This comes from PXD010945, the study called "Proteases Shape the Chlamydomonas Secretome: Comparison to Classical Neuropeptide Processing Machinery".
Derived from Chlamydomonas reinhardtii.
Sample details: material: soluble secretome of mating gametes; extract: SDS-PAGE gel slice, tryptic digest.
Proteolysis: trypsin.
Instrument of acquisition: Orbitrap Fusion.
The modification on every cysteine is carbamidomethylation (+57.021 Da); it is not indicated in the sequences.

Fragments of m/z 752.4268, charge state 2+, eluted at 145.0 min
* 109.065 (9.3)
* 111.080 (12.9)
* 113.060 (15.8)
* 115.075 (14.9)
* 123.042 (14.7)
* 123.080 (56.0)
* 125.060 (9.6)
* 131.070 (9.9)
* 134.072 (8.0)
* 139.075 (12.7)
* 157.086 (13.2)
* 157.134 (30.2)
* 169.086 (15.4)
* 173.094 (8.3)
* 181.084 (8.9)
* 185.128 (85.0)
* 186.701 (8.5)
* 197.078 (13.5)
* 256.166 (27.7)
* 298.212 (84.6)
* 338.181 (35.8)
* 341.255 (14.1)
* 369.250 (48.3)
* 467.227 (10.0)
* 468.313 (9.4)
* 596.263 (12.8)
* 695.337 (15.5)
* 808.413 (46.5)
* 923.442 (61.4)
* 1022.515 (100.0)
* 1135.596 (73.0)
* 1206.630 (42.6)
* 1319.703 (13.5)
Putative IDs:
1. IALAIVDLVEEYR (99%)
Mods: none; Matched intensity: 74%; Measured neutral mass: 1502.839 Da; Stretches of unproven order: I1-A2, Y12-R13
Peak identities: 338.181 [y2] | 467.227 [y3] | 596.263 [y4] | 695.337 [y5] | 808.413 [y6] | 923.442 [y7] | 1022.515 [y8] | 1135.596 [y9] | 1206.630 [y10] | 1319.703 [y11] | 185.128 [b2] | 298.212 [b3] | 369.250 [b4] | 157.134 [a2] | 341.255 [a4] | 256.166 [int. ALA]